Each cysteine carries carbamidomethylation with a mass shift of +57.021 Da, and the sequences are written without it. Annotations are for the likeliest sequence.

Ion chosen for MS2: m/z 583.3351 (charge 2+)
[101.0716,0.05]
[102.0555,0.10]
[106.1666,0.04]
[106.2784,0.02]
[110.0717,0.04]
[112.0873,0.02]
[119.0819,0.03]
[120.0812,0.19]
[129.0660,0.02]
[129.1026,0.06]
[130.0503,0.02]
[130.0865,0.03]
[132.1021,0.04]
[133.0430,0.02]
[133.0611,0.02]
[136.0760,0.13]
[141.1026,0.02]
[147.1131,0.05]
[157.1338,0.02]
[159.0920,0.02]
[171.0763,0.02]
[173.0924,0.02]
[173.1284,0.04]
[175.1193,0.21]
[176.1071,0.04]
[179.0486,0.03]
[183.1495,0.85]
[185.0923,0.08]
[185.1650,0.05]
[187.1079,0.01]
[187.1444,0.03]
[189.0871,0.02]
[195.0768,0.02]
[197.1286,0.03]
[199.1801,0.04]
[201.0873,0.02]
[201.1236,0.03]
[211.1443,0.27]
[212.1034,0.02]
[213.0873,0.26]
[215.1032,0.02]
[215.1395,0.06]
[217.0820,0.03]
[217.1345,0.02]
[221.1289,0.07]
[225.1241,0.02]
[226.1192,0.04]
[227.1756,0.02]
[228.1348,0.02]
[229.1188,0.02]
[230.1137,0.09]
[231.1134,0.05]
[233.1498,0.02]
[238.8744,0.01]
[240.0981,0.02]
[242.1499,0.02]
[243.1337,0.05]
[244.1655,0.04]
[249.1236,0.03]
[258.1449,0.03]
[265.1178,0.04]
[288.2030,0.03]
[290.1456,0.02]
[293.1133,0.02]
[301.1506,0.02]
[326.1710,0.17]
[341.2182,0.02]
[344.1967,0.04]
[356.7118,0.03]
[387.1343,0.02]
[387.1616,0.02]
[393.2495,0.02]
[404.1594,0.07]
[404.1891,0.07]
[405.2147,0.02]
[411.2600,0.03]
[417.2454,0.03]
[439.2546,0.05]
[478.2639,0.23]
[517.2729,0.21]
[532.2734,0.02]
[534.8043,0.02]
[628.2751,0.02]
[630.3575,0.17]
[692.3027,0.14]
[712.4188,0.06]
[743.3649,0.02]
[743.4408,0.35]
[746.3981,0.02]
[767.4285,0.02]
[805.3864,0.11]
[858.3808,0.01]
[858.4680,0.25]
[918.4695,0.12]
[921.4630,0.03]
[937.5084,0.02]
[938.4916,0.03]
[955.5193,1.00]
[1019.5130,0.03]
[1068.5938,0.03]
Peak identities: y1 = 175.1193, y2 = 290.1456, y3 = 404.1891, y4 = 517.2729, y5 = 630.3575, y6 = 743.4408, y7 = 858.4680, y8 = 955.5193, y8++ = 478.2639, y9++ = 534.8043, b2 = 211.1443, y3-NH3 = 387.1616, y8-H2O = 937.5084, y8-NH3 = 938.4916, b4-H2O = 405.2147, a2 = 183.1495, internal PD-CO = 185.0923, internal LL-CO = 199.1801, internal DL-CO = 201.1236, internal PD = 213.0873, internal LL = 227.1756, internal LN = 228.1348, internal DL = 229.1188, internal LPD = 326.1710, internal LLN = 341.2182, internal LPDL = 439.2546, R-NH3 immonium = 112.0873
Hits: {"PLPDLLLNDR": 0.99}
PTMs: none
Formula: C52H88N14O16
Theoretical neutral mass: 1164.6503 Da
Mass error: +4.6 ppm
Share of listed intensity explained: 61%
Cleavages seen: 9 of 9
Protein: Coadhesin-like (LOC116295811, A0A6P8I3W4)
Position in protein: 47-56
Residues the ladder does not order: none

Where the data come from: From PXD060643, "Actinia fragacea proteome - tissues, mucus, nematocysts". Sample from Actinia fragacea. Conditions of this sample: extract: SDT buffer protein extract, trypsin digest. Proteolysis: trypsin. Note that the data were acquired on Q Exactive HF with HCD fragmentation.